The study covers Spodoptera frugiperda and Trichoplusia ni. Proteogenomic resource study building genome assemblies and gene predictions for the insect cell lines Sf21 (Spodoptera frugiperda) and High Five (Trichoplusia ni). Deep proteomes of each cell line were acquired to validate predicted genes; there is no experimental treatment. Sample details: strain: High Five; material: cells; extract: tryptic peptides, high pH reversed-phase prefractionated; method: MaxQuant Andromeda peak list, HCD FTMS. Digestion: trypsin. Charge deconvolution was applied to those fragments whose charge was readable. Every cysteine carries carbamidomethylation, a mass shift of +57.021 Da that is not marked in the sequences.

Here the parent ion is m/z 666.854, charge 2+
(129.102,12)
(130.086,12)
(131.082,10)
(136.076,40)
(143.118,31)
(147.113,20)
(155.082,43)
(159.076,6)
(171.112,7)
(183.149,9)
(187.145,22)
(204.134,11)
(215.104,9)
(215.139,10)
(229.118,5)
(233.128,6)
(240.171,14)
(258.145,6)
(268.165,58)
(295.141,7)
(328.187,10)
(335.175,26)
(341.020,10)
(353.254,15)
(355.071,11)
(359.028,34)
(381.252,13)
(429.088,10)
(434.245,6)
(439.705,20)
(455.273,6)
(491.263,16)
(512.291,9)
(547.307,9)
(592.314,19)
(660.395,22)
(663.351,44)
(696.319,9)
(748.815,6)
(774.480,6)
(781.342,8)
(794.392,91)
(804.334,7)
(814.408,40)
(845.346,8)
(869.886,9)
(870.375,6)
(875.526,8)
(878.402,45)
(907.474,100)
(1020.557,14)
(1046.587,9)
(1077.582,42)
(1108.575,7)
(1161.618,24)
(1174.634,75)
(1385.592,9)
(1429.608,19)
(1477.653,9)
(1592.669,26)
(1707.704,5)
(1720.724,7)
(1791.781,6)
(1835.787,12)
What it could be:
- SAPGIIMATGVMGK (confidence 99%)
Mods: none
Elemental formula: C57H101N15O17S2
Cleavages seen: 12 of 13
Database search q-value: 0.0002
Measured neutral mass: 1331.693 Da
Residues the ladder does not order: S1-A2
Peak assignments:
(129.102,12) = y1-H2O
(130.086,12) = y1-NH3
(131.082,10) = a2
(136.076,40) = ?
(143.118,31) = internal-GI-CO
(147.113,20) = y1
(155.082,43) = internal-PG
(159.076,6) = b2
(171.112,7) = internal-GI
(183.149,9) = ?
(187.145,22) = ?
(204.134,11) = y2
(215.104,9) = ?
(215.139,10) = ?
(229.118,5) = ?
(233.128,6) = ?
(240.171,14) = ?
(258.145,6) = internal-TGV
(268.165,58) = internal-PGI
(295.141,7) = b4-H2O
(328.187,10) = ?
(335.175,26) = y3
(341.020,10) = ?
(353.254,15) = ?
(355.071,11) = ?
(359.028,34) = ?
(381.252,13) = internal-PGII
(429.088,10) = ?
(434.245,6) = y4
(439.705,20) = ?
(455.273,6) = ?
(491.263,16) = y5
(512.291,9) = internal-PGIIM
(547.307,9) = ?
(592.314,19) = y6
(660.395,22) = ?
(663.351,44) = y7
(696.319,9) = ?
(748.815,6) = ?
(774.480,6) = ?
(781.342,8) = ?
(794.392,91) = y8
(804.334,7) = ?
(814.408,40) = ?
(845.346,8) = ?
(869.886,9) = ?
(870.375,6) = ?
(875.526,8) = ?
(878.402,45) = ?
(907.474,100) = y9
(1020.557,14) = y10
(1046.587,9) = ?
(1077.582,42) = y11
(1108.575,7) = ?
(1161.618,24) = ?
(1174.634,75) = y12
(1385.592,9) = ?
(1429.608,19) = ?
(1477.653,9) = ?
(1592.669,26) = ?
(1707.704,5) = ?
(1720.724,7) = ?
(1791.781,6) = ?
(1835.787,12) = ?